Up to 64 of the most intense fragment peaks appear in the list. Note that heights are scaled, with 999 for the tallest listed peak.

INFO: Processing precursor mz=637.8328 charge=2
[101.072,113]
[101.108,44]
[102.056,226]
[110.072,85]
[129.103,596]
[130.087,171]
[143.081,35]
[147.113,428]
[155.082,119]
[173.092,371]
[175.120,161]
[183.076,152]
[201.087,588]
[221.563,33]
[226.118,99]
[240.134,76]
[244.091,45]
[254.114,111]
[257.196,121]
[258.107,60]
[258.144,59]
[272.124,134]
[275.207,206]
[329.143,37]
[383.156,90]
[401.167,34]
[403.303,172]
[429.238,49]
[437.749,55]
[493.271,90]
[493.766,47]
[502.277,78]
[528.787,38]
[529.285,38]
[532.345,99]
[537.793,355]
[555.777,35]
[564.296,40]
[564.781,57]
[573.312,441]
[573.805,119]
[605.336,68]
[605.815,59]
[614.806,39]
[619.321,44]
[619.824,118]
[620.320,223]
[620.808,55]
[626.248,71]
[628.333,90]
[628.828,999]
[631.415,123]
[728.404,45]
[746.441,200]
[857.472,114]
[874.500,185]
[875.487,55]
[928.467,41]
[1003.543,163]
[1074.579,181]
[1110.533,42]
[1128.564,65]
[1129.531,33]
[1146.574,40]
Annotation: y1 = 147.113 | y2 = 275.207 | y3 = 403.303 | y4 = 532.345 | y5 = 631.415 | y6 = 746.441 | y7 = 874.500 | y7(2+) = 437.749 | y8 = 1003.543 | y8(2+) = 502.277 | y9 = 1074.579 | y9(2+) = 537.793 | y10(2+) = 573.312 | b2 = 201.087 | b3 = 272.124 | b4 = 401.167 | b10 = 1128.564 | b10(2+) = 564.781 | y1-H2O = 129.103 | y1-NH3 = 130.087 | y2-H2O = 257.196 | y7-NH3 = 857.472 | y7-NH3(2+) = 429.238 | y8-H2O(2+) = 493.271 | y8-NH3(2+) = 493.766 | y9-H2O(2+) = 528.787 | y9-NH3(2+) = 529.285 | b2-H2O = 183.076 | b3-H2O = 254.114 | b4-H2O = 383.156 | b6-H2O = 626.248 | b10-H2O = 1110.533 | b10-H2O(2+) = 555.777 | a1 = 102.056 | a2 = 173.092 | precursor-H2O(2+) = 628.828 | int. AA = 143.081 | int. EK-H2O = 240.134 | int. QD = 244.091 | int. EQ = 258.107 | int. EK = 258.144 | int. AEQ = 329.143 | imm(Q) = 101.072 | imm(K) = 101.108
First choice: EAAEQDVEKKK
Assignment confidence: 99%
Mods: none | Monoisotopic mass: 1273.6514 Da | Cleavages seen: 10 of 10 | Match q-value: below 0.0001 | Species: Homo sapiens | Residues whose order the peaks leave open: none

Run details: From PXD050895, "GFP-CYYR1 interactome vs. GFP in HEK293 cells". This one is from Homo sapiens. enzyme=trypsin. Fragmentation: HCD; instrument: Q Exactive HF-X.